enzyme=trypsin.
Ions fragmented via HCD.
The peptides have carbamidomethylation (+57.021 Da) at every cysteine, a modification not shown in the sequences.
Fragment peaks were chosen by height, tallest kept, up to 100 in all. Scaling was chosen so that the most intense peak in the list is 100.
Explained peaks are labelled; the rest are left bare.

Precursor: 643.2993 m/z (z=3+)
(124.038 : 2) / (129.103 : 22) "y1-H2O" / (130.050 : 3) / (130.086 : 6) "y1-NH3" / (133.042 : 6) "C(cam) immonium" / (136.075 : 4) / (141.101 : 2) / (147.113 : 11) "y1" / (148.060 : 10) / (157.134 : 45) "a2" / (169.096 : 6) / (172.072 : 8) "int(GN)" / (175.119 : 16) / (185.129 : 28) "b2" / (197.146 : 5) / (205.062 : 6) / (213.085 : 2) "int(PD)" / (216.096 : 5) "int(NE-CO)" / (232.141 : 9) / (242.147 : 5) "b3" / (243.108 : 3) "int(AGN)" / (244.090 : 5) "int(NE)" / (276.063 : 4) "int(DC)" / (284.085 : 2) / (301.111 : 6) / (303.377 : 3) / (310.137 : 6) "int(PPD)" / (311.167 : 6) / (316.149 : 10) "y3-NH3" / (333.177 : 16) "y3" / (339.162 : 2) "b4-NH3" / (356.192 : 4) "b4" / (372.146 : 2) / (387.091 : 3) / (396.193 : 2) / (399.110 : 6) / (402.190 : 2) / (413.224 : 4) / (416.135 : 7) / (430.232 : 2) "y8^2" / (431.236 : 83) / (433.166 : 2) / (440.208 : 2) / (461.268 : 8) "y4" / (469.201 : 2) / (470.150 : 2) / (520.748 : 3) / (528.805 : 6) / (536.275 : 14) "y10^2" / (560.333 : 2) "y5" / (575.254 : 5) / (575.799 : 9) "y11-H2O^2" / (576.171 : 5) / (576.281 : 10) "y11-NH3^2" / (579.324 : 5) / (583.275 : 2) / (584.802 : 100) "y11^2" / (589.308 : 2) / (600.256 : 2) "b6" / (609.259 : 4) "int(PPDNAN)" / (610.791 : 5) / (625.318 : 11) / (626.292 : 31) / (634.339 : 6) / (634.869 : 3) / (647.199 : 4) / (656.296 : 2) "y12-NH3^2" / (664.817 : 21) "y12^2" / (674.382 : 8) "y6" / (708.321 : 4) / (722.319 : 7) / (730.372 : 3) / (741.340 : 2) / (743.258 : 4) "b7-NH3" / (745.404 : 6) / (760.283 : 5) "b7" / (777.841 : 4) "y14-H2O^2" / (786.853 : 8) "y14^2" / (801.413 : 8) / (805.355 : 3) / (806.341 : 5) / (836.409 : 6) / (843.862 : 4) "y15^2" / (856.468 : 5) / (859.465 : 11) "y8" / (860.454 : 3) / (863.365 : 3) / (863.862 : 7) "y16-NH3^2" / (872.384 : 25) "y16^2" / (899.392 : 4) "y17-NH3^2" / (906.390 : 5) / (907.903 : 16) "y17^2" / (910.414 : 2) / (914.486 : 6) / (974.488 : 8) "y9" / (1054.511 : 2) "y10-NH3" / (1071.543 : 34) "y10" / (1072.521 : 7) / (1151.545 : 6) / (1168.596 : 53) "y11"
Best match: LAGNEDCPPDNANVKGEK - near certain
Modified residues: only the fixed ones
Chemical formula: C78H126N24O31S
Theoretical neutral mass: 1926.8742 Da
Error: +1.0 ppm
Matched intensity: 60%
Backbone bonds with an ion: 14 of 17
Measured neutral mass: 1926.876 Da